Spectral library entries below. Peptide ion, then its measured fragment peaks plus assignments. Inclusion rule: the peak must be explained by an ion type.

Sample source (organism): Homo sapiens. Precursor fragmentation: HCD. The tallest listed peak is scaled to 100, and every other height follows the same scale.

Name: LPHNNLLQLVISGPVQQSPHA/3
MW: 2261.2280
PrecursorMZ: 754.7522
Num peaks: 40
101.071 36 immonium Q
110.072 55 immonium H
155.081 20 internal-GP
169.134 23 internal-PV-CO
185.164 20 internal-LV-CO
197.128 11 internal-PV
201.123 9 internal-IS
211.144 7 b2
213.160 8 internal-LV
227.114 51 y2
235.118 24 internal-PH
242.113 10 internal-SGP
242.149 18 internal-LQ
324.166 55 y3
325.189 8 internal-PVQ
401.733 8 b7^2
411.198 25 y4
432.221 32 y8^2
457.247 24 b8-NH3^2
460.731 18 y9^2
465.761 83 b8^2
521.244 7 y5-H2O
522.237 12 y5-NH3
522.304 44 b9^2
539.256 20 y5
576.285 22 b5
650.288 28 y6-NH3
667.318 33 y6
689.373 39 b6
766.385 10 y7
802.456 31 b7
863.433 84 y8
920.454 88 y9
930.512 95 b8
1007.490 100 y10
1015.604 9 a9
1026.563 9 y19^2
1043.598 70 b9
1120.575 62 y11
1142.659 53 b10
Probability correct: 0.99